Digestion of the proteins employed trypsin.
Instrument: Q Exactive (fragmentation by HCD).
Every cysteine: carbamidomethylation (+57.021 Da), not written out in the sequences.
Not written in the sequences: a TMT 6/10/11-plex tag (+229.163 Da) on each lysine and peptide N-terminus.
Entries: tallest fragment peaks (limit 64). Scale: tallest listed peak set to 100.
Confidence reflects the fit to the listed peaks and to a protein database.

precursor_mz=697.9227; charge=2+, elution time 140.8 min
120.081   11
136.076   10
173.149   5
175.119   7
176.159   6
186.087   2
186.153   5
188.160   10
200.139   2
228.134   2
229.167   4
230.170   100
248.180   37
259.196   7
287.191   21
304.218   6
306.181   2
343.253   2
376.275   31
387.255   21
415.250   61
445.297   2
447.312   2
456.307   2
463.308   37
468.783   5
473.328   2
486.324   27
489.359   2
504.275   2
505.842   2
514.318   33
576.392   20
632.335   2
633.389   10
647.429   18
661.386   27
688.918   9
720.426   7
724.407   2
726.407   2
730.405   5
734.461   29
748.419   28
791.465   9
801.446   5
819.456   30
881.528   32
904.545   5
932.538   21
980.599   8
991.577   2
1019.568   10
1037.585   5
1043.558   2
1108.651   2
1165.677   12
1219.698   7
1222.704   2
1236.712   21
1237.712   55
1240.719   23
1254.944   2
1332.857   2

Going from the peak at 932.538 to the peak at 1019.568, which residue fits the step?
The distance between the peaks is 87.030, which fits the residue mass of serine (S), 87.032.

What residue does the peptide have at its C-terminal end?
Residue: lysine (K).

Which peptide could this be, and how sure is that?
GQVFSALSK, firm, 99%

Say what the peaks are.
120.081 imm. F, 200.139 internal QV-28, 228.134 internal QV, 230.170 whole tag, 259.196 a1, 287.191 b1, 376.275 y1, 387.255 a2, 415.250 b2, 445.297 y2-18, 463.308 y2, 486.324 a3, 514.318 b3, 576.392 y3, 633.389 a4, 647.429 y4, 661.386 b4, 688.918 p-18^2+, 720.426 a5, 730.405 b5-18, 734.461 y5, 748.419 b5, 791.465 a6, 801.446 b6-18, 819.456 b6, 881.528 y6, 904.545 a7, 932.538 b7, 980.599 y7, 991.577 a8, 1019.568 b8, 1108.651 y8